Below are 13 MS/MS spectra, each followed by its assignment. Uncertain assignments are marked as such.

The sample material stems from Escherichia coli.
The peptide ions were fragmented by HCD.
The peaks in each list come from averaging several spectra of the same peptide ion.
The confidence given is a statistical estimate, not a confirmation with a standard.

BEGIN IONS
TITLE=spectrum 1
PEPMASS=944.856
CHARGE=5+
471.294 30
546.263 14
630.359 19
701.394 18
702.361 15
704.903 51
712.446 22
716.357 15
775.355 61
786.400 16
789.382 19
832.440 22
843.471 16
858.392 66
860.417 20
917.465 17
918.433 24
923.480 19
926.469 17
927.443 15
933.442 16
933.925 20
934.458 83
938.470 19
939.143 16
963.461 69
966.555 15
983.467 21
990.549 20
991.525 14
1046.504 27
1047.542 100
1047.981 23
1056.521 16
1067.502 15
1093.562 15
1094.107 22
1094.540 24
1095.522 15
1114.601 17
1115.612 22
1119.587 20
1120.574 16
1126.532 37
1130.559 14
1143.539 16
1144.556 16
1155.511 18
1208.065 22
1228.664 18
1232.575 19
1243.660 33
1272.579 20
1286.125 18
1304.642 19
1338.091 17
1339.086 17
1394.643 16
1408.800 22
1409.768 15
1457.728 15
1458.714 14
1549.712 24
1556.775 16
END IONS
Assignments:
- 1047.542: b10
- 934.458: b9
- 775.355: y13²⁺
- 1126.532: y21²⁺
- 1243.660: b12
- 1549.712: y13
- 1208.065: y22²⁺
- 983.467: y17²⁺
- 933.925: y16²⁺
- 1272.579: y23²⁺
- 860.417: y15²⁺
- 1338.091: y24²⁺
- 917.465: b17²⁺
- 1394.643: y25²⁺
- 786.400: b15²⁺
- 1144.556: y9+i
- 1143.539: y9
Leading candidate: AVHPLTGEEIPVWAAN[Deamidated]FVLMEYGTGAVM[Oxidation]AVPGHDQRDYEFASK (confidence 0.90)
Mods: deamidation on N16 and oxidation on M28 | Elemental formula: C213H315N53O65S2 | Order not shown by the fragments: A1-E9, P11-V12, W13-A15, N16-F17, G23-A26, A29-V30, P31-D34, Q35-K43

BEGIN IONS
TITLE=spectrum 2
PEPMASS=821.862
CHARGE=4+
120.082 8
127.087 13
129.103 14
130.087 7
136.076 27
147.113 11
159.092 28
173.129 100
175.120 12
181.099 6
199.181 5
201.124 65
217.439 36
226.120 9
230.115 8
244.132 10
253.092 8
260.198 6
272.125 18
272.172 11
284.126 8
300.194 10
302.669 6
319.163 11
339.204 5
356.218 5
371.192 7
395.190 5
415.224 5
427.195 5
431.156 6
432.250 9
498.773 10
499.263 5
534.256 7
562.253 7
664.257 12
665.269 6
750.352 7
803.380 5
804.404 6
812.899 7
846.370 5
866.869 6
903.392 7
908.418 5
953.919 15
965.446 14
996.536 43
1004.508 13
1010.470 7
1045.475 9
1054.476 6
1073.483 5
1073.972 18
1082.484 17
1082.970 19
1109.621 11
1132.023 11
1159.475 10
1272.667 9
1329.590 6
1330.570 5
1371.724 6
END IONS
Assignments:
- 159.092: immonium W
- 136.076: immonium Y
- 129.103: y1-H2O
- 965.446: b10
- 1004.508: y9
- 319.163: y3
- 147.113: y1
- 244.132: y2-H2O
- 432.250: y4
- 253.092: b2
- 812.899: y14²⁺
- 130.087: y1-NH3
- 750.352: b7
- 415.224: y4-NH3
- 908.418: b9
Leading candidate: DHPGTEISAGWGSN[Deamidated]SYQN[Deamidated]YDVSTQQQLGDK (confidence 0.90)
Mods: deamidation on N14 and deamidation on N18 | Elemental formula: C139H202N38O55 | Order not shown by the fragments: D1-H2, P3-I7, S8-A9, W11-Y16, Q17-V21, S22-Q26, G28-D29

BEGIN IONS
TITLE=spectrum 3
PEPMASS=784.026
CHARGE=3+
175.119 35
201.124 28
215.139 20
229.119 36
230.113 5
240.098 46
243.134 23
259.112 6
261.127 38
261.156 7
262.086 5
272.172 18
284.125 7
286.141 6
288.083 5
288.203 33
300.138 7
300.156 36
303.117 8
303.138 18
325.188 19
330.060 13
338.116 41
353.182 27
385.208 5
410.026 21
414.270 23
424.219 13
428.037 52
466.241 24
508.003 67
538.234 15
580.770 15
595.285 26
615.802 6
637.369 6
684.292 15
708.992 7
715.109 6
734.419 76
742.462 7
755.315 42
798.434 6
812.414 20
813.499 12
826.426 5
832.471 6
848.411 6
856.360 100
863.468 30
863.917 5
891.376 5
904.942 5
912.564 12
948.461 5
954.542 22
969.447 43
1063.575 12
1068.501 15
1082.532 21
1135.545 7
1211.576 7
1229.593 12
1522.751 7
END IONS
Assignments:
- 734.419: y6
- 338.116: int AVS[Phospho]
- 229.119: b2
- 300.156: b3
- 175.119: y1
- 288.203: y2
- 863.468: y7
- 201.124: a2
- 1063.575: y9
- 637.369: y5
Leading candidate: DLAVS[Phospho]SGSAC[Carbamidomethyl]TSASLEPSYVLR (confidence 0.20) or DLAVSSGSAC[Carbamidomethyl]TS[Phospho]ASLEPSYVLR (confidence 0.20) or DLAVSS[Phospho]GSAC[Carbamidomethyl]TSASLEPSYVLR (confidence 0.15) or DLAVSSGSAC[Carbamidomethyl]T[Phospho]SASLEPSYVLR (confidence 0.15)
The fragments leave the site open.

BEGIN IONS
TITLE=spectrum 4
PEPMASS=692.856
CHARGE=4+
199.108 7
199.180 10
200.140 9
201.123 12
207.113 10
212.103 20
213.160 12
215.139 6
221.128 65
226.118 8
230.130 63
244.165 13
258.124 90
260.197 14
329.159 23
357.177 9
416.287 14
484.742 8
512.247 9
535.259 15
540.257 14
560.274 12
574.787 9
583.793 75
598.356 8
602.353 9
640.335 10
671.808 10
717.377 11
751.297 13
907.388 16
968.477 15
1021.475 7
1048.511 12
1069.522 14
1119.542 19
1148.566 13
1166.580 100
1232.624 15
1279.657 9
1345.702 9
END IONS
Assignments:
- 1166.580: y12
- 258.124: b2
- 583.793: y12²⁺
- 230.130: a2
- 329.159: b3
- 1119.542: b22²⁺
- 968.477: y10
- 1069.522: y11
- 260.197: y2
- 416.287: y4
- 1148.566: y12-H2O
- 213.160: int VL
- 717.377: y7
- 640.335: y13²⁺
- 602.353: y6
- 574.787: y12-H2O²⁺
- 1279.657: y13
- 357.177: y11³⁺
- 484.742: y10²⁺
- 199.108: int PT
Leading candidate: AWAATQSAAFKNEIIPTGGHDADGVLK (confidence 0.90)
Mods: none | Elemental formula: C123H190N34O39 | Order not shown by the fragments: A1-W2, A4-I14, G18-H20, G24-V25, L26-K27

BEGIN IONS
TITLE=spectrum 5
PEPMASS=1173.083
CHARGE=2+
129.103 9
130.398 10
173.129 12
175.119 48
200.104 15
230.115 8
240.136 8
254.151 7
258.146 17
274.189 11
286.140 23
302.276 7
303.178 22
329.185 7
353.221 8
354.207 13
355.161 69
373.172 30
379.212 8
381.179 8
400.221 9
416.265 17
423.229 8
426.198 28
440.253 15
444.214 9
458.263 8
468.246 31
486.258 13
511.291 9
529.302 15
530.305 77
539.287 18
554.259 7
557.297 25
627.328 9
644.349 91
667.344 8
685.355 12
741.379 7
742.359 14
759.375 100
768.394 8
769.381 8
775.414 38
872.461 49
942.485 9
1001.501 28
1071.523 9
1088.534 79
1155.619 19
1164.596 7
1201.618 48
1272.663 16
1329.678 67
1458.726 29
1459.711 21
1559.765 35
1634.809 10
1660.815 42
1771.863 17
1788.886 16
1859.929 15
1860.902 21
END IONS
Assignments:
- 759.375: y6
- 644.349: y5
- 1088.534: y9
- 530.305: y4
- 355.161: b4-H2O
- 1329.678: y12
- 872.461: y7
- 1201.618: y10
- 175.119: y1
- 1660.815: y15
- 1559.765: y14
- 468.246: b5-H2O
- 373.172: b4
- 1458.726: y13
- 1001.501: y8
- 557.297: b6
- 286.140: b3
- 303.178: y2
- 1860.902: y17+i
- 1459.711: y13+i
- 539.287: b6-H2O
- 416.265: y3
- 258.146: a3
- 1771.863: y16-NH3
- 1272.663: y11
- 1788.886: y16
- 200.104: int AQ
- 529.302: a6
- 1859.929: y17
- 486.258: b5
- 685.355: b7
- 400.221: int SLAQ
- 627.328: y5-NH3
- 768.394: b8-H2O
- 458.263: a5
- 230.115: int QT
- 667.344: b7-H2O
- 769.381: b8-NH3
- 329.185: int GALS
Leading candidate: DGISLAQTTEGALSEIN[Deamidated]NNLQR (confidence 0.95) or DGISLAQTTEGALSEINN[Deamidated]NLQR (confidence 0.05)
The fragments leave the site open.
Mods: deamidation on N17 | Elemental formula: C96H161N29O39 | Order not shown by the fragments: D1-I3

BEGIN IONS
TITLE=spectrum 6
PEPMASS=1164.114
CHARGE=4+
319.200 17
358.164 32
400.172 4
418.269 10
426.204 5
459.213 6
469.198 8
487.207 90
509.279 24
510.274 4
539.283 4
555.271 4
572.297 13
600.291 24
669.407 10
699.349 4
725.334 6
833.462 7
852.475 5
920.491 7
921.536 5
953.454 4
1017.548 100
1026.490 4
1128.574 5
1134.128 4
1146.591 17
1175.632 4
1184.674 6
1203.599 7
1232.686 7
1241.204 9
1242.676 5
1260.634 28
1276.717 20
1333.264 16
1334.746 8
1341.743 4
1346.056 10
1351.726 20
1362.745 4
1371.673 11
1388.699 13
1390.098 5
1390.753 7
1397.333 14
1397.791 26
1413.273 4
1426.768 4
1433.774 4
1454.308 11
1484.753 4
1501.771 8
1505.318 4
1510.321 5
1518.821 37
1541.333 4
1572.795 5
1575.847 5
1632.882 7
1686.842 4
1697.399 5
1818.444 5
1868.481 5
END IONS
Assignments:
- 1017.548: y10
- 487.207: b4
- 358.164: b3
- 1260.634: y12
- 509.279: y10²⁺
- 600.291: b5
- 319.200: y3
- 1146.591: y11
- 572.297: a5
- 1388.699: y13
- 1371.673: y13-NH3
- 418.269: y4
- 469.198: b4-H2O
- 1501.771: y14
- 833.462: y8
- 920.491: y9
- 459.213: a4
- 1128.574: y11-H2O
- 1541.333: b27²⁺
Leading candidate: DLEEIPDN[Deamidated]VIADLDIHPVKRIEEVLTLALQNEPSGMQVVTAK (confidence 0.90)
Mods: deamidation on N8 | Elemental formula: C204H338N52O69S | Order not shown by the fragments: D1-E3, P6-L27, G35-V38, T40-K42

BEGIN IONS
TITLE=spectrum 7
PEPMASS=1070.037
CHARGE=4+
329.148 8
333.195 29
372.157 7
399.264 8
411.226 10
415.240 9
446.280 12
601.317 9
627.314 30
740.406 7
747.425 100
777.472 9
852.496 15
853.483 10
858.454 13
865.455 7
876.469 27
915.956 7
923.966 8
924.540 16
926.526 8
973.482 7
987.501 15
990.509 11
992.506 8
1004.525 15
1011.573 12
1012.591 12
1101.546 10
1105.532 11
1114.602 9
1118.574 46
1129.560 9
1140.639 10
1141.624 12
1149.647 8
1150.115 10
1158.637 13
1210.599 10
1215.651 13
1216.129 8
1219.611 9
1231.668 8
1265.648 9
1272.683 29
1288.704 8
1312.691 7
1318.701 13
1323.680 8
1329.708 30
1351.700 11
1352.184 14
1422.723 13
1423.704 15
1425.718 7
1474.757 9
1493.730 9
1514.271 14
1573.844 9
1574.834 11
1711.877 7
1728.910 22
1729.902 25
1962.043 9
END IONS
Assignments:
- 747.425: y6
- 333.195: y2
- 876.469: y7
- 1729.902: y15
- 924.540: b8
- 987.501: y8-NH3
- 1004.525: y8
- 1514.271: b28-H2O²⁺
- 1352.184: y24²⁺
- 1158.637: b10
- 858.454: y7-H2O
- 1215.651: y21²⁺
- 1012.591: b9+i
- 446.280: y3
- 1011.573: b9
- 1141.624: b10-NH3
- 1574.834: b14
- 1140.639: b10-H2O
- 1101.546: y9-H2O
- 1210.599: b22²⁺
- 1150.115: y20²⁺
- 411.226: int PLAE
- 777.472: b7
- 1114.602: y19²⁺
- 601.317: int PGFLW
- 1265.648: b23-H2O²⁺
- 415.240: int PGFL
- 329.148: int AEQ
- 1323.680: y23²⁺
- 399.264: b4
- 1425.718: y25²⁺
- 915.956: b17-NH3²⁺
- 1711.877: y15-H2O
- 1312.691: b12-H2O
- 865.455: y15²⁺
Leading candidate: ATLLQLHFSFN[Deamidated]GPFGDTMAEQLKPLAESIN[Deamidated]QEPGFLWK (confidence 0.65) or ATLLQLHFSFN[Deamidated]GPFGDTMAEQ[Deamidated]LKPLAESINQEPGFLWK (confidence 0.25)
The fragments leave the site open.

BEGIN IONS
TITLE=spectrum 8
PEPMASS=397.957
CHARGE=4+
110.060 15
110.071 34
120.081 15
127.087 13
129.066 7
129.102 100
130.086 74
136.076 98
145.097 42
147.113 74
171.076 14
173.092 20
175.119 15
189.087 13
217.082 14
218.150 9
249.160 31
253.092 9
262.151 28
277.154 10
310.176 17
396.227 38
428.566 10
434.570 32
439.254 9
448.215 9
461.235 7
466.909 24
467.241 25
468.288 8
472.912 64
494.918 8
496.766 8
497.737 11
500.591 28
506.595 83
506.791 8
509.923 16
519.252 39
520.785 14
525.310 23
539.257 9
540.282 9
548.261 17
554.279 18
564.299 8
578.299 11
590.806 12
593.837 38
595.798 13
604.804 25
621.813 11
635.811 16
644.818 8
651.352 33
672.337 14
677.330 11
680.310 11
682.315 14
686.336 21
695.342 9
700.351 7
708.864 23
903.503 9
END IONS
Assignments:
- 129.102: y1-H2O
- 136.076: immonium Y
- 506.595: y12³⁺
- 147.113: y1
- 130.086: y1-NH3
- 472.912: y11³⁺
- 145.097: a2
- 396.227: y9³⁺
- 593.837: y9²⁺
- 110.071: immonium H
- 434.570: y10³⁺
- 249.160: int LY-CO
- 708.864: y11²⁺
- 525.310: y8²⁺
- 173.092: b2
- 310.176: y2
- 217.082: int TD
- 189.087: int TD-CO
- 277.154: int LY
- 253.092: int DH
- 468.288: y7²⁺
- 700.351: y11-NH3²⁺
Leading candidate: ATDDHNKRVELYK (confidence 0.99)
Mods: none | Elemental formula: C68H109N21O23 | Order not shown by the fragments: K7-L11

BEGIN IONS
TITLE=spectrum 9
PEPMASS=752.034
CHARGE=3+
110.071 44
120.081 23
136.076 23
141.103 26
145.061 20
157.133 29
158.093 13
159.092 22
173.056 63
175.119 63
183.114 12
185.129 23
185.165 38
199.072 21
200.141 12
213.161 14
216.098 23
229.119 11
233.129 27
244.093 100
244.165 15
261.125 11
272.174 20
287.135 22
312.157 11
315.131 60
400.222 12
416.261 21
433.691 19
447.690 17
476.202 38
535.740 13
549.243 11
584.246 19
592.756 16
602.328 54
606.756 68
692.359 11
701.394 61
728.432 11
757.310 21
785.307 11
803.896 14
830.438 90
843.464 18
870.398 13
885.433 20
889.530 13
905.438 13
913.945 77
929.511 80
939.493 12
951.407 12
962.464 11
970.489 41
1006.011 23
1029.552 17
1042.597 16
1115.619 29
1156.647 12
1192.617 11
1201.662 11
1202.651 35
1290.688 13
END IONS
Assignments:
- 244.093: b3
- 913.945: y16²⁺
- 173.056: b2
- 175.119: y1
- 701.394: y6
- 315.131: b4
- 602.328: y5
- 110.071: immonium H
- 970.489: y17²⁺
- 185.165: int IV-CO
- 157.133: int AL-CO
- 120.081: immonium F
- 1006.011: y18²⁺
- 136.076: immonium Y
- 185.129: int AL
- 216.098: a3
- 287.135: a4
- 416.261: y3
- 145.061: a2
- 885.433: y15²⁺
- 213.161: int IV
- 803.896: y14²⁺
- 158.093: y1-NH3
- 905.438: y16-NH3²⁺
Leading candidate: DGAALGYSHGFNIVEVGEQIR with a sodium ion in place of a proton (+21.982 Da); the site is not settled (confidence 0.99)

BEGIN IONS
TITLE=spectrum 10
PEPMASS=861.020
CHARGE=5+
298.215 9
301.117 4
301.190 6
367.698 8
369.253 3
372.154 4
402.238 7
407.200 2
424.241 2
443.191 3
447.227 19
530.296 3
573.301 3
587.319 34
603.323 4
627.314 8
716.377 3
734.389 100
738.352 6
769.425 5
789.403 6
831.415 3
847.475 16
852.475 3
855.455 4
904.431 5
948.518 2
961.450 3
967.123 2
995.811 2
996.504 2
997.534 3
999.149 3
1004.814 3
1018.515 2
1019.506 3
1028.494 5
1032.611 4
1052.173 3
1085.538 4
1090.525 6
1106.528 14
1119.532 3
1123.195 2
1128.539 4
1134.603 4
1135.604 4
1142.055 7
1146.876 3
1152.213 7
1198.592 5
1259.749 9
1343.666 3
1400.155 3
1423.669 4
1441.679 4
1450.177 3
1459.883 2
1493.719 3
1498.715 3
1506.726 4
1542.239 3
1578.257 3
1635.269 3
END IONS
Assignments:
- 734.389: y7
- 587.319: y6
- 447.227: int N[Deamidated]AIF
- 847.475: y8
- 367.698: y7²⁺
- 1152.213: b33³⁺
- 402.238: y4
- 301.190: y3
- 1128.539: b32³⁺
- 1506.726: y29²⁺
- 716.377: b21³⁺
- 530.296: y5
- 424.241: y8²⁺
Leading candidate: C[Carbamidomethyl]PKPVVAM[Oxidation]VAGYSIGGGHVLHMMC[Carbamidomethyl]DLTIAADN[Deamidated]AIFGQTGPK (confidence 0.25) or C[Carbamidomethyl]PKPVVAMVAGYSIGGGHVLHMM[Oxidation]C[Carbamidomethyl]DLTIAADN[Deamidated]AIFGQTGPK (confidence 0.15) or C[Carbamidomethyl]PKPVVAMVAGYSIGGGHVLHM[Oxidation]MC[Carbamidomethyl]DLTIAADN[Deamidated]AIFGQTGPK (confidence 0.15)
The fragments leave the site open.

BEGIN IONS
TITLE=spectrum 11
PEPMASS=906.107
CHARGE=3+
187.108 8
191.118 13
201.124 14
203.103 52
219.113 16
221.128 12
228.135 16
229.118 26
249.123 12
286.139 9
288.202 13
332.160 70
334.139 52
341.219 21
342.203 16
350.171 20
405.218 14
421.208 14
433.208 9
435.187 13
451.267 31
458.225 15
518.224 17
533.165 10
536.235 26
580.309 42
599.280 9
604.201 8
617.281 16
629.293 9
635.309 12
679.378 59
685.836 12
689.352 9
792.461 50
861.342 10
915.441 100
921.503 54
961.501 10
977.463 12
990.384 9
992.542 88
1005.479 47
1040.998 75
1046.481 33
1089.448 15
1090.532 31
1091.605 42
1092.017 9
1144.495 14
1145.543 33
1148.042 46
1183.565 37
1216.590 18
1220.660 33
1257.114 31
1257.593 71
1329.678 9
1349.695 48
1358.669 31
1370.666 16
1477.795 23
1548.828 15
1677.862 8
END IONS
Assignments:
- 1257.593: b12
- 1358.669: p²⁺
- 229.118: b2
- 1370.666: b13
- 342.203: b3
- 1144.495: b11
- 201.124: a2
Leading candidate: DLLC[Carbamidomethyl]DPQTSGGLLLAVM[Oxidation]PEAEN[Deamidated]EVK (confidence 0.85)
Mods: carbamidomethylation on C4, oxidation on M17 and deamidation on N22 | Elemental formula: C115H190N28O43S2 | Order not shown by the fragments: D1-L2, C4-G11, L14-K25

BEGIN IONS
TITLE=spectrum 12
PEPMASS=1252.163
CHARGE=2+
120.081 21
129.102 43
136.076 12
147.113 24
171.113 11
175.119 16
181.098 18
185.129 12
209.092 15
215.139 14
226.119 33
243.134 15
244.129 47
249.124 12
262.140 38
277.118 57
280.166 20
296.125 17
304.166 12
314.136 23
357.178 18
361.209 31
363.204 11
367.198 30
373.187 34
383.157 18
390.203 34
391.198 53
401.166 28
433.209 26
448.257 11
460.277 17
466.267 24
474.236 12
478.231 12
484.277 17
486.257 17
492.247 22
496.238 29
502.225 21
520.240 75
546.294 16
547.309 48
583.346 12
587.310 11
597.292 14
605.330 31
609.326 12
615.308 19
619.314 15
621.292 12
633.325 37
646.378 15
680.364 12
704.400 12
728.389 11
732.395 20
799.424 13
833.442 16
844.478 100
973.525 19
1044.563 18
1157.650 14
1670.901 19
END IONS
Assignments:
- 844.478: y8
- 520.240: b4
- 277.118: int FE
- 391.198: b3
- 547.309: y5
- 244.129: b2
- 129.102: y1-H2O
- 262.140: y2
- 633.325: b5
- 373.187: b3-H2O
- 390.203: int FEI
- 226.119: b2-H2O
- 361.209: y3
- 605.330: a5
- 401.166: int PSES
- 147.113: y1
- 314.136: int PSE
- 492.247: a4
- 120.081: immonium F
- 502.225: b4-H2O
- 732.395: b6
- 973.525: y9
- 1670.901: y16
- 1044.563: y10
- 484.277: int PTVSV
- 296.125: int PSE-H2O
- 460.277: y4
- 833.442: b7
- 646.378: y6
- 243.134: int EI
- 215.139: int EI-CO
- 1157.650: y11
- 249.124: int FE-CO
- 704.400: a6
- 583.346: int PTVSVV
- 185.129: int LA
- 363.204: a3
Leading candidate: DKFEIVTPSESILAEPTVSVVDK (confidence 0.80) or DKFEIVTPSESILAEPTVSVVN[Deamidated]K (confidence 0.05)

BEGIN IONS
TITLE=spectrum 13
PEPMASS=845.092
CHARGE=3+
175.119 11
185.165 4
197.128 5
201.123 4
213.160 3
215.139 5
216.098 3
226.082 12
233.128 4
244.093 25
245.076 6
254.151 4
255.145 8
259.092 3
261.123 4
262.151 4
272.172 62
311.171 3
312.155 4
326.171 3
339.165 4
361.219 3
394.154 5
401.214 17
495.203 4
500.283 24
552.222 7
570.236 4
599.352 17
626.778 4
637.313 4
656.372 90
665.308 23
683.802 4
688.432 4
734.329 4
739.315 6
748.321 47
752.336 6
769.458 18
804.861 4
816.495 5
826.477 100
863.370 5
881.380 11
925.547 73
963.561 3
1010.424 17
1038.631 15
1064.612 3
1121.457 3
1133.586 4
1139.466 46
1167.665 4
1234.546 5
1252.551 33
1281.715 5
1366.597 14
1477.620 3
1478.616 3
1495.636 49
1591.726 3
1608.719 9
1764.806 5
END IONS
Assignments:
- 826.477: y8
- 656.372: y6
- 925.547: y9
- 272.172: y2
- 1495.636: b13
- 748.321: b13²⁺
- 1139.466: b10
- 1252.551: b11
- 244.093: int NE
- 500.283: y4
- 665.308: b6
- 769.458: y7
- 599.352: y5
- 1010.424: b9
- 401.214: y3
- 1038.631: y10
- 1366.597: b12
- 226.082: int NE-H2O
- 175.119: y1
- 881.380: b8
- 1608.719: b14
- 255.145: y2-NH3
- 552.222: b5
- 739.315: b13-H2O²⁺
- 752.336: b7
- 863.370: b8-H2O
- 1234.546: b11-H2O
- 394.154: b3
- 1764.806: b16
- 1281.715: y12
- 1167.665: y11
- 683.802: b12²⁺
- 626.778: b11²⁺
- 185.165: int IV-CO
- 495.203: b4
- 637.313: a6
- 804.861: b14²⁺
- 570.236: b10²⁺
- 201.123: int IS
- 734.329: b7-H2O
- 216.098: int NE-CO
- 259.092: int EE
- 1478.616: b13-NH3
- 326.171: int VEP
- 213.160: int IV
- 1477.620: b13-H2O
- 1121.457: b10-H2O
Leading candidate: C[Pyro-carbamidomethyl]LHTGISEEELNEIVGLGVVEPR (confidence 0.99)
Mods: cyclised carbamidomethylation on C1 | Order not shown by the fragments: C1-H3